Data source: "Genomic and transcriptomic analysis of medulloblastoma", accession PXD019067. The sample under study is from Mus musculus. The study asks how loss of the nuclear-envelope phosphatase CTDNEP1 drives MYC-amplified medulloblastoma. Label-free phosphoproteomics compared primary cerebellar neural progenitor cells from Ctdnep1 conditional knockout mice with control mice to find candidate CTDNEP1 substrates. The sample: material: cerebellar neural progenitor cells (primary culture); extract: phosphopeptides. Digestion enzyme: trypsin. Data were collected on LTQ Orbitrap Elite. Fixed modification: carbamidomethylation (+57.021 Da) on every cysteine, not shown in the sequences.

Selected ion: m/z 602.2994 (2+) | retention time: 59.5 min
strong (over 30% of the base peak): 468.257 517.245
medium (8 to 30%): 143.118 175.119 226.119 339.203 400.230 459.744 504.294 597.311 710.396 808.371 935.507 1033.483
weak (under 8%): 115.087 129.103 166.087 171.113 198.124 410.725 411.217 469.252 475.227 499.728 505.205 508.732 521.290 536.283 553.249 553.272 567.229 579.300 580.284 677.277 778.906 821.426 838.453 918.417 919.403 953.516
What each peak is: 175.119 y1, 400.230 y3, 567.229 y4, 808.371 y6, 1033.483 y8, 517.245 y8^2, 171.113 b2, 469.252 y4-98, 597.311 y5-98, 677.277 y5-18, 710.396 y6-98, 838.453 y7-98, 918.417 y7-18, 919.403 y7-17, 935.507 y8-98, 468.257 y8-98^2, 508.732 y8-17^2, 143.118 a2, 198.124 int PQ-28, 226.119 int PQ, 339.203 int PQL
Potential peptides:
#1 AVPQLQS(ph)PQR (very strong)
Chemical formula: C48H83N16O18P
Mass error: +2.8 ppm
Bonds covered: 5 of 9
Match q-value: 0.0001
Order not shown by the fragments: A1-V2, P3-Q4, L5-Q6, P8-Q9